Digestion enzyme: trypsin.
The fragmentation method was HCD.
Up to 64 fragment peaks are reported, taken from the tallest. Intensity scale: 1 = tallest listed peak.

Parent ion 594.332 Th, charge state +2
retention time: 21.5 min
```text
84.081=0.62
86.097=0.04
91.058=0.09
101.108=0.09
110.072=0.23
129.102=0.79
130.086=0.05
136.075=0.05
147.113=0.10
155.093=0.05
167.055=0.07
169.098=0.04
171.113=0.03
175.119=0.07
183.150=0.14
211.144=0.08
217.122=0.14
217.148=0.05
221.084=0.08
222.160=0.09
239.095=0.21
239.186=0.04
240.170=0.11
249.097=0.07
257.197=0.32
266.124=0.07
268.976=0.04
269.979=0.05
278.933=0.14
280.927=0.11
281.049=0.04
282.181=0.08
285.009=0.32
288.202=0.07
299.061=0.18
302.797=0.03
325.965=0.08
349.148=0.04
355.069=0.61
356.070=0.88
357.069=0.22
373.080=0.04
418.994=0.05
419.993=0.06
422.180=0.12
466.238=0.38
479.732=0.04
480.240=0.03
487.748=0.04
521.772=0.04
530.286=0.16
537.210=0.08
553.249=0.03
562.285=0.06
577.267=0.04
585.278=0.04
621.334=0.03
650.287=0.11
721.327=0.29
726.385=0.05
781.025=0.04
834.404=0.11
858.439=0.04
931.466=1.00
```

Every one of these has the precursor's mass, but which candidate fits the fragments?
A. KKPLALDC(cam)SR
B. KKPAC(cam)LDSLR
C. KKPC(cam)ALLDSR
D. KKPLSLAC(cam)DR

A; KKPLALDC(cam)SR.

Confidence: 99%
Assigned peaks:
931.466 → y8
84.081 → Imm-K-NH3
466.238 → y8++
257.197 → b2
721.327 → y6
530.286 → y9++
422.180 → y3
240.170 → b2-NH3
834.404 → y7
650.287 → y5
101.108 → a1
282.181 → internal PLA
537.210 → y4
175.119 → y1
239.186 → b2-H2O
86.097 → Imm-L/I
521.772 → y9-NH3++